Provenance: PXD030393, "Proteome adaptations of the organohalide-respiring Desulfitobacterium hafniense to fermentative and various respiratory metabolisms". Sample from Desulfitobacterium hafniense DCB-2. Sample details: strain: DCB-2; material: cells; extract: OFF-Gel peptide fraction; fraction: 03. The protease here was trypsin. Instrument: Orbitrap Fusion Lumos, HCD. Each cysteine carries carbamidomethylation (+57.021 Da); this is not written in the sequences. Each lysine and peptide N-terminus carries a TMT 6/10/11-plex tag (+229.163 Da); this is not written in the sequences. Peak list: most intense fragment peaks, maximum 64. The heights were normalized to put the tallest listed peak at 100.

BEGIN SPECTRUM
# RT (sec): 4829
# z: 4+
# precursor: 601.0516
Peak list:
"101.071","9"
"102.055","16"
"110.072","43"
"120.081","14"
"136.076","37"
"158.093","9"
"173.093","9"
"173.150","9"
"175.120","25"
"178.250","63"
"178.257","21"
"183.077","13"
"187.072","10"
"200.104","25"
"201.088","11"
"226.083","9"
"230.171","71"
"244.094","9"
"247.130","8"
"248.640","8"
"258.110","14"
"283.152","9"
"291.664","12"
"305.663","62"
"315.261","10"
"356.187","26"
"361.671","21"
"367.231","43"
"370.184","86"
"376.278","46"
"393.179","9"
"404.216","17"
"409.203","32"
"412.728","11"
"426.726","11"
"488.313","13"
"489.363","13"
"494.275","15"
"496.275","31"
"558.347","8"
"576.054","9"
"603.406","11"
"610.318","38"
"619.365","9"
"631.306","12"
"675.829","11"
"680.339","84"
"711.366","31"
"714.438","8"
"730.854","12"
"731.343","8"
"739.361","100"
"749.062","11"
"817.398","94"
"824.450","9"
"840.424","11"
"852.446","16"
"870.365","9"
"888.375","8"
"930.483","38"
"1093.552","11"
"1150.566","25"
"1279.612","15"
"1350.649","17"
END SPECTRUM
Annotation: 175.120 = y1 +R, 494.275 = y4 +TFA, 680.339 = y6 +GE, 817.398 = y7 +H, 409.203 = y7++, 930.483 = y8 +L, 1093.552 = y9 +Y, 1150.566 = y10 +G, 1279.612 = y11 +E, 1350.649 = y12 +A, 675.829 = y12++, 367.231 = b1 +H, 496.275 = b2 +E, 248.640 = b2++, 610.318 = b3 +N, 305.663 = b3++, 739.361 = b4 +E, 370.184 = b4++, 852.446 = b5 +I, 426.726 = b5++, 158.093 = y1-NH3, 631.306 = y11-H2O++, 730.854 = y13-H2O++, 731.343 = y13-NH3++, 361.671 = b4-NH3++, 711.366 = a4, 824.450 = a5, 173.093 = int AE-CO, 183.077 = int AE-H2O, 187.072 = int EG, 200.104 = int AQ, 201.088 = int AE, 226.083 = int EN-H2O, 244.094 = int EN, 258.110 = int AEG, 101.071 = immonium Q, 102.055 = immonium E, 110.072 = immonium H, 120.081 = immonium F, 136.076 = immonium Y, 230.171 = intact tag
Rank 1: HENEIAQAEGYLHGETFAR
Confidence: very strong
Molecular formula: C102[13C]4H158N29[15N]O34; Backbone bonds with an ion: 14 of 18; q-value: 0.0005; Protein match: Cysteine--tRNA ligase (cysS, B8G1U2); Taxon: Desulfitobacterium hafniense; Precursor neutral mass: 2400.177 Da; Peptide ends: one end was not made by the enzyme; Stretches of unproven order: A6-Q7, G14-E15, T16-A18